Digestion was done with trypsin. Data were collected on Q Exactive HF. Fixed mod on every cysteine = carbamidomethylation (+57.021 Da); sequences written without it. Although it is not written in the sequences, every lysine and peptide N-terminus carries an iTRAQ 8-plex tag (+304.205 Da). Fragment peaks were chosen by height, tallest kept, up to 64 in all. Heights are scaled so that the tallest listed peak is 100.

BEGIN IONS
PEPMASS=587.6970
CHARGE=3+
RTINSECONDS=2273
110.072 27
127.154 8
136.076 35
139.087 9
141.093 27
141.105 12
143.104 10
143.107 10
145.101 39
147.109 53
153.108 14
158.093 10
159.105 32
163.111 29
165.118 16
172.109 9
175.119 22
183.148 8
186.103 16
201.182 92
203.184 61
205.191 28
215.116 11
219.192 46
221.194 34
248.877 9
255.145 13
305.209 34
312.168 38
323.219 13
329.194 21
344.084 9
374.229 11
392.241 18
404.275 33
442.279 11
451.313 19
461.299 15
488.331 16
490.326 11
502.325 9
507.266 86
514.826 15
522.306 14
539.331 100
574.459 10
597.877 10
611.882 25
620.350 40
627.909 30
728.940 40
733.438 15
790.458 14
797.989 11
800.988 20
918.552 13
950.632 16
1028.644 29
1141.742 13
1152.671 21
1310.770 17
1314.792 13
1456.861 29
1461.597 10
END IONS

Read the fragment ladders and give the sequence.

Charge 3+ and m/z 587.6970 put the neutral mass of the precursor at 1760.069 Da.

y ladder, read from the C-terminal end, beginning with water plus a proton (19.018):
y1 175.119: +156.101 = R
y3 329.194: +154.075 = perhaps G + P (order unknown)
y4 442.279: +113.085 = L/I
y5 539.331: +97.052 = P
y7 1028.644: +489.313 = perhaps G + K(+304.21) (order unknown)
y8 1141.742: +113.098 = L/I
Difference between MH+ and the last y ion: 619.33 = perhaps E + W, after taking off the terminal +304.21 (order unknown)

The b ladder begins at 1.007 (a proton) and is read from the N-terminus:
b1 392.241: +391.234 = S with the terminal +304.21
b2 507.266: +115.025 = D
b3 620.350: +113.084 = L/I
b4 733.438: +113.088 = L/I
b5 790.458: +57.020 = G

From b 790.458, y 539.331 and the neutral mass: 432.29 = K(+304.21)

Sequence with mass gaps: SDLLGKPL[154.075]R. I and L are not distinguished.

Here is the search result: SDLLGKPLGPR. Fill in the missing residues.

The gap of 154.075 is GP, calculated 154.074.
The peptide's calculated mass is 1760.077 Da.

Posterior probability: 99%
Matched peaks:
mz,ion
158.093,y(1)-NH3
175.119,y(1)
255.145,y(2)-NH3
305.209,intact tag
312.168,y(3)-NH3
329.194,y(3)
392.241,b(1)
442.279,y(4)
507.266,b(2)
514.826,y(7)++
522.306,y(5)-NH3
539.331,y(5)
611.882,b(6)++
620.350,b(3)
627.909,y(9)++
733.438,b(4)
790.458,b(5)
1028.644,y(7)
1141.742,y(8)